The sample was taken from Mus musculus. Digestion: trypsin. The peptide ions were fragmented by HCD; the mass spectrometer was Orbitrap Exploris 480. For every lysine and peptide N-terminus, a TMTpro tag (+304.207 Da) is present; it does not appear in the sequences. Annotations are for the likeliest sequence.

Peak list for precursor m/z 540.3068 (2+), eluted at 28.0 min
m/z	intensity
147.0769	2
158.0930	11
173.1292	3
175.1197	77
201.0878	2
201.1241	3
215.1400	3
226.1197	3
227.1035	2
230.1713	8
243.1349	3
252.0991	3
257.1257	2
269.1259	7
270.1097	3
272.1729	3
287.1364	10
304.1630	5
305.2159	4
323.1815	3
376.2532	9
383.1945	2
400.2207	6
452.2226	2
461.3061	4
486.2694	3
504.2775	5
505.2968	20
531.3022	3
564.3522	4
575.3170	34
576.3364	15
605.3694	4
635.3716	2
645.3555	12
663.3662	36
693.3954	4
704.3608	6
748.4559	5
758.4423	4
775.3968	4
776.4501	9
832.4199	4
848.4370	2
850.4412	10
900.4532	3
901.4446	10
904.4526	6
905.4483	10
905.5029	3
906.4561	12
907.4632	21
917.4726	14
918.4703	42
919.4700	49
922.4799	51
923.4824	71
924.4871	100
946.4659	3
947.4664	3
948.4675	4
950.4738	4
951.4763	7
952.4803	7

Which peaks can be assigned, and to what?
y1-NH3 158.0930
y1 175.1197
y2-NH3 287.1364
y2 304.1630
cleaved tag 305.2159
b1 376.2532
y3-NH3 400.2207
y4-H2O 486.2694
y4 504.2775
b2 505.2968
precursor-H2O(2+) 531.3022
y5 575.3170
b3 576.3364
a4 635.3716
b4-H2O 645.3555
b4 663.3662
y6 704.3608
a5 748.4559
b5-H2O 758.4423
b5 776.4501

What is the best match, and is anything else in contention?
AEASLER [confident, 99%]

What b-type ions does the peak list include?
b1, b2, b3, b4 and b5.

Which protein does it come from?
SUMO-activating enzyme subunit 1 (Sae1, Q9R1T2), residues 96 to 102.

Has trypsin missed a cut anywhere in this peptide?
It has none.

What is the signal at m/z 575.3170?
The ion y5 accounts for m/z 575.3170: the last 5 residues (ASLER), charge 1+.